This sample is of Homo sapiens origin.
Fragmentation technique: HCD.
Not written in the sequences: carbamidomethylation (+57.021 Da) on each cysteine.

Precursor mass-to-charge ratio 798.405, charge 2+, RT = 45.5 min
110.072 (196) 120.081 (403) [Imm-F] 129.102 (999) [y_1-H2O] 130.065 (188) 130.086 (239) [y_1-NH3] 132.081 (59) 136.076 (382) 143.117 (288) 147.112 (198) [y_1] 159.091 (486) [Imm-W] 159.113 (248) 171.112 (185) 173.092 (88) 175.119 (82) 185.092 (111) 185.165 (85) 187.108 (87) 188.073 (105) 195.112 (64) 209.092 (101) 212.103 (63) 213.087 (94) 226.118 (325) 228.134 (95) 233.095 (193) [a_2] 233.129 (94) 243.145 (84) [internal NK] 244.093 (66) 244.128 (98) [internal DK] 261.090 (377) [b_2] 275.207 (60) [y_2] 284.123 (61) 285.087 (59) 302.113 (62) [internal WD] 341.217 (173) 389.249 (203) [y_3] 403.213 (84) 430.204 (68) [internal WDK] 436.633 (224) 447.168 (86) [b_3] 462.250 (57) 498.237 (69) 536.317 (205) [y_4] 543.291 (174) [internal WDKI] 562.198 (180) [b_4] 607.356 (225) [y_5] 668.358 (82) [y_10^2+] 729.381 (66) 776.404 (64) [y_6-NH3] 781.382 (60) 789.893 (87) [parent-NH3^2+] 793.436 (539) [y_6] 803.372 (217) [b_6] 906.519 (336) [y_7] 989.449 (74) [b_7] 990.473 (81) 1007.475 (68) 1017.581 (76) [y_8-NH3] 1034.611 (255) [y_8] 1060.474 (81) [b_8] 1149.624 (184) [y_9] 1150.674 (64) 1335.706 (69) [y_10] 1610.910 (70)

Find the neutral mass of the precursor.
1594.795 Da = 2 × (m/z − 1.00728).

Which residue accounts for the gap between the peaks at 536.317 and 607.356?
Difference 71.039, in line with alanine (A) (residue mass 71.037).

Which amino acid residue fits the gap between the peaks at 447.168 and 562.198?
The gap comes to 115.030. The residue that fits is aspartate (D), residue mass 115.027.

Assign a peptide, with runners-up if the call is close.
MEWDKIWAFNKK
Posterior probability: 99%

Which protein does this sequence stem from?
Bifunctional glutamate/proline--tRNA ligase (EPRS1, P07814), residues 487 to 498.

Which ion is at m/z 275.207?
The identity of the m/z 275.207 peak is y_2: the last 2 residues (KK), charge 1+.

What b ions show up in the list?
b2, b3, b4, b6, b7 and b8.

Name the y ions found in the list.
y1, y2, y3, y4, y5, y6, y7, y8, y9 and y10.